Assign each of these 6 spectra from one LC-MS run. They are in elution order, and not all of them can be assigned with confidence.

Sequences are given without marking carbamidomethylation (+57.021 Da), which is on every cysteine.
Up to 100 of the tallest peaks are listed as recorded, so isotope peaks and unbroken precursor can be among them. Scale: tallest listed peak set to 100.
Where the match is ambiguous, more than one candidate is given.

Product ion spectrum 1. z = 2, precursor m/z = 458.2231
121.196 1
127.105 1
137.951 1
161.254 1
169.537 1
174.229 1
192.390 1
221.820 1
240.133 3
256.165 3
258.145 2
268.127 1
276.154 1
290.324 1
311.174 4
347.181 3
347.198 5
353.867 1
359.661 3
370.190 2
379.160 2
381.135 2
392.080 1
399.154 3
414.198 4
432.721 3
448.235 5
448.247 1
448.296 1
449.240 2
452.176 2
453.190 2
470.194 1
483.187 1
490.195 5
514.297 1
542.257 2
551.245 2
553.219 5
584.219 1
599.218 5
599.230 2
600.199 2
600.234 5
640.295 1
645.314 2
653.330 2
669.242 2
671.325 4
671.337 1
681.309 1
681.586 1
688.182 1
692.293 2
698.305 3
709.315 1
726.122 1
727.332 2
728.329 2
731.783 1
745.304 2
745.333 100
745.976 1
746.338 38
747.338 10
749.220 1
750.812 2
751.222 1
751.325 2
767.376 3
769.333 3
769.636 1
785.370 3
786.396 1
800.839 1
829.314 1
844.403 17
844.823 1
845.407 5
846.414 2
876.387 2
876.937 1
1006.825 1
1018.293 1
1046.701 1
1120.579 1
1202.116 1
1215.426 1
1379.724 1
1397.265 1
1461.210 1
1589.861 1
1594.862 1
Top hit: AVD[Dehydrated]AETAEK
Match confidence: 0.60
Alternatives: AVDAE[Dehydrated]TAEK 0.25
The peaks do not settle the modification site.
Fragment ions, assuming the first:
mz,ion
240.133,a3
258.145,y2-H2O
268.127,b3
276.154,y2
448.235,y4
449.240,y4 isotope
551.245,b6-H2O
640.295,b7
745.333,y7
746.338,y7 isotope
747.338,y7 2nd isotope
751.325,b8-H2O
769.333,b8
844.403,y8
845.407,y8 isotope
846.414,y8 2nd isotope

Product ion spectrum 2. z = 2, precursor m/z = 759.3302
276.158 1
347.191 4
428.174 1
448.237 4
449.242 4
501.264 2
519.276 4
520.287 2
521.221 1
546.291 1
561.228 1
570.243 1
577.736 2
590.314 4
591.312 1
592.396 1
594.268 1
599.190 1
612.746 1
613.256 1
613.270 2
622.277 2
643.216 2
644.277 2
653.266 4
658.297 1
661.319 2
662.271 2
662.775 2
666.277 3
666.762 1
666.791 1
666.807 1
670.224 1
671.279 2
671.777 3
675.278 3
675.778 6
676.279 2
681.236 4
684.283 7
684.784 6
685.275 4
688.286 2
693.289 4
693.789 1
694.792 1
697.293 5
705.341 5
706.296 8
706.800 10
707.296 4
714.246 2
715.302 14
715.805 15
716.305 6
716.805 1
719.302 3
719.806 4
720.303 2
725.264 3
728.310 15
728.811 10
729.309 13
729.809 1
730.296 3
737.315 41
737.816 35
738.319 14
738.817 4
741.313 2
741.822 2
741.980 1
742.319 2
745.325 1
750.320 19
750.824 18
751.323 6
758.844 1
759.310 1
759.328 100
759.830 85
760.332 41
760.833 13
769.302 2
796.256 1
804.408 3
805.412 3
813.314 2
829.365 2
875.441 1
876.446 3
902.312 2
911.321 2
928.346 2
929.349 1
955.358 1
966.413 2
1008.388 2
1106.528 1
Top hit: GETTTEAVDAATAEK and an aluminium ion in place of three protons (+23.958 Da), position not fixed by the fragments
Match confidence: 0.75
Fragment ions:
mz,ion
276.158,y2
347.191,y3
448.237,y4
501.264,y5-H2O
519.276,y5
590.314,y6
591.312,y6 isotope
643.216,b6
705.341,y7
714.246,b7
750.320,precursor-H2O++
750.824,precursor-H2O++ isotope
751.323,precursor-H2O++ 2nd isotope
759.328,precursor++
759.830,precursor++ isotope
760.332,precursor++ 2nd isotope
760.833,precursor++ 3rd isotope
804.408,y8
805.412,y8 isotope
813.314,b8
875.441,y9
928.346,b9
929.349,b9 isotope

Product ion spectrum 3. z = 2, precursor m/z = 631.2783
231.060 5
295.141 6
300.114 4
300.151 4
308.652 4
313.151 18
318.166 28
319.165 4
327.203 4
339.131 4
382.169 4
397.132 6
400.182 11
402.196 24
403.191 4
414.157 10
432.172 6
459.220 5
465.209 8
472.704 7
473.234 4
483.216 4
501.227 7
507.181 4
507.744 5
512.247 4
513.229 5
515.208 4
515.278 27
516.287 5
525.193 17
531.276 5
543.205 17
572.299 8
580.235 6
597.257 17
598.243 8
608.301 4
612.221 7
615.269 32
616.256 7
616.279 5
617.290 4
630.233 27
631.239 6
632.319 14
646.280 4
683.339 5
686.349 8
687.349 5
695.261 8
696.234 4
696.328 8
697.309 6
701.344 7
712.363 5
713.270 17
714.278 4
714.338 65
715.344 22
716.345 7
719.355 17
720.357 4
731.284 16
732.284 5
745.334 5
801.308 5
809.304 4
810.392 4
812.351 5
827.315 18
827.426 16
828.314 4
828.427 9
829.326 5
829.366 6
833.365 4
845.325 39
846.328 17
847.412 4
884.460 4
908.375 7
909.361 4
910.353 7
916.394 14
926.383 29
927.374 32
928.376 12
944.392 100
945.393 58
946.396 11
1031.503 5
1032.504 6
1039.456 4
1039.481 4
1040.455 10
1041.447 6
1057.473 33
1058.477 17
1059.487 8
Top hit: DDPSQSTNVLGE
Match confidence: 0.99
Calculated monoisotopic mass: 1260.5470 Da
Precursor mass error: -3.9 ppm
Fragment ions:
mz,ion
231.060,b2
295.141,internal-PSQ-H2O
300.114,a3
300.151,y3-H2O
313.151,internal-PSQ
318.166,y3
327.203,internal-NVL
397.132,b4-H2O
400.182,internal-PSQS
402.196,internal-STNV
501.227,internal-PSQST
515.208,a5
525.193,b5-H2O
531.276,y5
543.205,b5
612.221,b6-H2O
615.269,internal-PSQSTN
701.344,y7-H2O
713.270,b7-H2O
714.278,b7-H2O isotope
719.355,y7
720.357,y7 isotope
731.284,b7
732.284,b7 isotope
827.315,b8-H2O
828.314,b8-H2O isotope
845.325,b8
846.328,b8 isotope
847.412,y8
916.394,a9
926.383,b9-H2O
927.374,b9-NH3
928.376,b9-NH3 isotope
944.392,b9
945.393,b9 isotope
946.396,b9 2nd isotope
1031.503,y10
1032.504,y10 isotope
1039.481,b10-H2O
1040.455,b10-NH3
1057.473,b10
1058.477,b10 isotope
1059.487,b10 2nd isotope

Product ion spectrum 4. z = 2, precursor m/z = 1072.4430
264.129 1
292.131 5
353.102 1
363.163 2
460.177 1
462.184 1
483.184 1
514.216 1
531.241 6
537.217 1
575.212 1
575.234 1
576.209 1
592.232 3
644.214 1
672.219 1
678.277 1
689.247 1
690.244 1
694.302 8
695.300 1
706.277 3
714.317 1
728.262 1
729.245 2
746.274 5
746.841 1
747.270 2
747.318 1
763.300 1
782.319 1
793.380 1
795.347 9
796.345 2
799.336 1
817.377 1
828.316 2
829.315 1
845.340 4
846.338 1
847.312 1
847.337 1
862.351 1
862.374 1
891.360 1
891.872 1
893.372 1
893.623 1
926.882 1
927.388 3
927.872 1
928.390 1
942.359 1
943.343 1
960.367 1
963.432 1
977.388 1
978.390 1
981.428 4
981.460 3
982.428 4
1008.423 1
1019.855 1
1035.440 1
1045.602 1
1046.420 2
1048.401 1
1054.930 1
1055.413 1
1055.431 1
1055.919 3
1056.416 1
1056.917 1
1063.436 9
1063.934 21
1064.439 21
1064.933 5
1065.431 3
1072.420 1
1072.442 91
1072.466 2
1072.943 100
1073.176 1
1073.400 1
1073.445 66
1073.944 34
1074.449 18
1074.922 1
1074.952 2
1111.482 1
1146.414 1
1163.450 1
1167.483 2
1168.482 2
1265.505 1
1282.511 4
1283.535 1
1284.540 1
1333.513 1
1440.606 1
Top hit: QYANDNGVDGEWTYD[Dehydrated]DATK
Match confidence: 0.30
Alternatives: QYANDNGVDGEWTYDD[Dehydrated]ATK 0.30; QYANDNGVDGEWTYDDAT[Dehydrated]K 0.25
The peaks do not settle the modification site.
Fragment ions, assuming the first:
mz,ion
264.129,a2
292.131,b2
363.163,b3
460.177,b4-NH3
514.216,y5-NH3
531.241,y5
575.212,b5-NH3
575.234,y10-H2O++
592.232,b5
678.277,a6
689.247,b6-NH3
694.302,y6
695.300,y6 isotope
706.277,b6
746.274,b7-NH3
763.300,b7
795.347,y7
796.345,y7 isotope
845.340,b8-NH3
846.338,b8-NH3 isotope
847.337,b8-NH3 2nd isotope
862.374,b8
891.360,y16++
926.882,y17++
927.388,y17++ isotope
960.367,b9-NH3
963.432,y8-H2O
977.388,b9
978.390,b9 isotope
981.428,y8
982.428,y8 isotope
1008.423,y18++
1063.436,precursor-H2O++
1063.934,precursor-NH3++
1064.439,precursor-NH3++ isotope
1064.933,precursor-NH3++ 2nd isotope
1065.431,precursor-NH3++ 3rd isotope
1072.442,precursor++
1072.943,precursor++ isotope
1073.445,precursor++ 2nd isotope
1073.944,precursor++ 3rd isotope
1146.414,b11-NH3
1163.450,b11
1167.483,y10
1168.482,y10 isotope
1265.505,y11-NH3
1282.511,y11

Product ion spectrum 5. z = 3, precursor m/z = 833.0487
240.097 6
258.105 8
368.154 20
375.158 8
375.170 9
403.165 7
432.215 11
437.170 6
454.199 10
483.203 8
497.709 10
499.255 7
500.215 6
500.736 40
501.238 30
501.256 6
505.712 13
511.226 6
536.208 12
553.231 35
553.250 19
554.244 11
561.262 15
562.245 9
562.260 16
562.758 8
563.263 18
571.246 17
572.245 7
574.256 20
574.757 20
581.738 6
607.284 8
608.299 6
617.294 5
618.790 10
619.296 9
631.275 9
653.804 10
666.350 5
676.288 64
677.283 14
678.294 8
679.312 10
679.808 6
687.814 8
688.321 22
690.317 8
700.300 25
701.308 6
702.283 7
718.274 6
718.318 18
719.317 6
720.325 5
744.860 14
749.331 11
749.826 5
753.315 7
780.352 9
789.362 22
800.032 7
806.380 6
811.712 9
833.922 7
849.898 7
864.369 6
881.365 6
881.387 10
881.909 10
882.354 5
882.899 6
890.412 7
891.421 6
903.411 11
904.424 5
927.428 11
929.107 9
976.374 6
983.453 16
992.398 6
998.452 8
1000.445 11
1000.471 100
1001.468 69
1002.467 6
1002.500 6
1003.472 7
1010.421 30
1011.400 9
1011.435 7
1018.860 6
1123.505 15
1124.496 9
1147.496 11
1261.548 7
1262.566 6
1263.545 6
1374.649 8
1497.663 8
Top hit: EQQNAFYEILNM[Oxidation]PNLN[Deamidated]EEQR
Match confidence: 0.95
Calculated monoisotopic mass: 2496.1227 Da
Precursor mass error: +0.6 ppm
Fragment ions:
mz,ion
240.097,b2-H2O
258.105,b2
368.154,b3-H2O
375.170,internal-LNM[Oxidation]
432.215,y3
500.215,b4
500.736,y8++
501.238,y8++ isotope
553.231,b5-H2O
561.262,y4
571.246,b5
572.245,b5 isotope
574.256,y9++
574.757,y9++ isotope
631.275,y10++
676.288,y5
679.312,y11-NH3++
679.808,y11-NH3++ isotope
687.814,y11++
690.317,a6
700.300,b6-H2O
701.308,b6-H2O isotope
718.318,b6
719.317,b6 isotope
720.325,b6 2nd isotope
789.362,y6
811.712,precursor-CH4SO+++
881.387,b7
881.909,y14-NH3++
890.412,y14++
903.411,y7
983.453,y8-NH3
992.398,b8-H2O
1000.471,y8
1001.468,y8 isotope
1002.467,y8 2nd isotope
1003.472,y8 3rd isotope
1010.421,b8
1123.505,b9
1147.496,y9
1261.548,y10
1374.649,y11
1497.663,b12

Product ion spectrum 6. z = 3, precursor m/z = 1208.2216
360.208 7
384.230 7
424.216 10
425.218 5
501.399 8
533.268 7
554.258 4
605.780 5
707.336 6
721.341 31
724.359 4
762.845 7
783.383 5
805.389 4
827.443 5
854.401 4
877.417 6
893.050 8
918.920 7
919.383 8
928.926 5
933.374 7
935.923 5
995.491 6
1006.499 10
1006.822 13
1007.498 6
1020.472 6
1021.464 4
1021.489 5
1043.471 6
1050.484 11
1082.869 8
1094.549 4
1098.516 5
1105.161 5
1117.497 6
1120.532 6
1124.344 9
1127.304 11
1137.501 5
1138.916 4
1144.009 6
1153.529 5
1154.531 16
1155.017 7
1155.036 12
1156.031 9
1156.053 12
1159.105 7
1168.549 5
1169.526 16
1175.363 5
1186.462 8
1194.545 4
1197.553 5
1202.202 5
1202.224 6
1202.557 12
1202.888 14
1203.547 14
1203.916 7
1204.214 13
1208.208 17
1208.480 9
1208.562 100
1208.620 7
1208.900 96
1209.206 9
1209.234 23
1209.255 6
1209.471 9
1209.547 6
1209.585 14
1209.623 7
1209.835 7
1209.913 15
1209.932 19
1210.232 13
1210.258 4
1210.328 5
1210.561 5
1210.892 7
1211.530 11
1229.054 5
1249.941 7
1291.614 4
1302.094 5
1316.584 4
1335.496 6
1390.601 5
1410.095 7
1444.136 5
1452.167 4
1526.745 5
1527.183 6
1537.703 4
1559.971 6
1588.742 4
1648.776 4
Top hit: VSLTCMITDFFPEDITVEW[Trp->Kynurenin]QWNGQPAENYK
Match confidence: 0.35
Fragment ions:
mz,ion
424.216,y3
425.218,y3 isotope
721.341,y6
762.845,y12++
805.389,b7
918.920,y15-NH3++
1020.472,y9
1021.489,b9
1154.531,y19++
1155.036,y19++ isotope
1168.549,b10
1202.224,precursor-H2O+++
1202.557,precursor-H2O+++ isotope
1202.888,precursor-H2O+++ 2nd isotope
1316.584,y11-H2O

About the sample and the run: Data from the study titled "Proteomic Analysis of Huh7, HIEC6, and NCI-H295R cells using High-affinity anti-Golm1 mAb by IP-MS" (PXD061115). Sample from Homo sapiens. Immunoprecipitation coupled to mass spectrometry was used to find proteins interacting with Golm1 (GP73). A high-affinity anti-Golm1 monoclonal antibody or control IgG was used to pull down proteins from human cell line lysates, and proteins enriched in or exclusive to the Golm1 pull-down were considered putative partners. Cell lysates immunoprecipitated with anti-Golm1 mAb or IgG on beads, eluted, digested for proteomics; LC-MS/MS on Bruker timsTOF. Sample conditions: strain: NCI-H295R; treatment: anti-Golm1 (GP73) antibody pull-down; extract: immunoprecipitation. The digest was prepared with trypsin. Which instrument? Bruker Daltonics timsTOF series.